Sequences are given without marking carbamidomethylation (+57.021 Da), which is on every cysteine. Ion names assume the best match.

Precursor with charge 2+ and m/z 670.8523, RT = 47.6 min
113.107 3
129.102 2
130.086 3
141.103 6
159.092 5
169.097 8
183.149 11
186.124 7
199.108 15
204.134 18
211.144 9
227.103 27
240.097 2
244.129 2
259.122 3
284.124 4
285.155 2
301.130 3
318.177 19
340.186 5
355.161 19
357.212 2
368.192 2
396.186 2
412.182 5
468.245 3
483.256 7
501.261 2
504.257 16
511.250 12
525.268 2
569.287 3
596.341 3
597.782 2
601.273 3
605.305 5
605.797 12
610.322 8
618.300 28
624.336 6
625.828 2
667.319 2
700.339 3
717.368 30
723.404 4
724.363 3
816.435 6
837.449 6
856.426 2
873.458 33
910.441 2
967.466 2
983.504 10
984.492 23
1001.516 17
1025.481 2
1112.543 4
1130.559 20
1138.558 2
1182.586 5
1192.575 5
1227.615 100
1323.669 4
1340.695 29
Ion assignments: no assignments
Assignment: no confident match
Neutral mass: 1339.690 Da

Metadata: Taxon: Apis mellifera. The sample: material: crude venom. The proteins underwent trypsin digestion. Instrument = Q Exactive HF-X.